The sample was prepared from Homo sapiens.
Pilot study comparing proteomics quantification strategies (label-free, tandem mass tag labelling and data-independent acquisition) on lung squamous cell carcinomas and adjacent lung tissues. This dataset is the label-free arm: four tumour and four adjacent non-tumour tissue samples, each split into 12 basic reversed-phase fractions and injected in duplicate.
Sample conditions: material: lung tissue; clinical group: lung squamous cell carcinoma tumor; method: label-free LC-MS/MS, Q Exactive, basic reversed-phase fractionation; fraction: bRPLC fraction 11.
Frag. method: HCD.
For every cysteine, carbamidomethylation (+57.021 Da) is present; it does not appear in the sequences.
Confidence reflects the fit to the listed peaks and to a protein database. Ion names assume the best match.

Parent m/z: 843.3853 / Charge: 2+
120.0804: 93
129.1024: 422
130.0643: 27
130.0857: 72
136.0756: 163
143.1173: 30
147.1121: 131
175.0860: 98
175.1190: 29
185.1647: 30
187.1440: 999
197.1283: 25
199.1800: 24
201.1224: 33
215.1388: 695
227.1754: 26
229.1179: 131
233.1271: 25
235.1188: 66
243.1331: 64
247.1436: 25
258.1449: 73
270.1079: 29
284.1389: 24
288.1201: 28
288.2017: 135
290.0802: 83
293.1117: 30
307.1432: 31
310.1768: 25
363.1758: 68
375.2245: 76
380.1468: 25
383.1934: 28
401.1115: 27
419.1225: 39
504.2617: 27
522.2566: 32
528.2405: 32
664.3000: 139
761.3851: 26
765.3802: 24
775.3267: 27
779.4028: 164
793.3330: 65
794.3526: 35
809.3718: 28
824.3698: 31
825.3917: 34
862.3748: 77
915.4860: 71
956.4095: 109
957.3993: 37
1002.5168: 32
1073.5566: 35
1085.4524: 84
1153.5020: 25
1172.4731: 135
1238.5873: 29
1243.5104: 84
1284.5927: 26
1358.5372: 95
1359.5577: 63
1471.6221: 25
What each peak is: y1 (147.1121), y3 (375.2245), y4 (504.2617), y5 (664.3000), y6 (793.3330), y7 (956.4095), y8 (1085.4524), y9 (1172.4731), y10 (1243.5104), y11 (1358.5372), y12 (1471.6221), b2 (215.1388), y1-H2O (129.1024), y1-NH3 (130.0857), y2-H2O (258.1449), y6-H2O (775.3267), b2-H2O (197.1283), a2 (187.1440), internal LL-CO (199.1800), internal LD-CO (201.1224), internal LL (227.1754), internal LD (229.1179), internal ASE-H2O (270.1079), internal ASE (288.1201), internal EC (290.0802), internal EY (293.1117), internal SEY (380.1468), internal ECE-H2O (401.1115), internal ECE (419.1225), imm. Y (136.0756)
Best candidate: TLLDASEYECEVEK (0.99)
Mods: only the fixed ones
Molecular formula: C71H112N16O29S
Calculated mass: 1684.7502 Da
Precursor error: +3.5 ppm
Matched intensity: 71%
Bond coverage: 11 of 13
Protein match: Band 4.1-like protein 1 (EPB41L1, Q9H4G0)
Residues: 102-115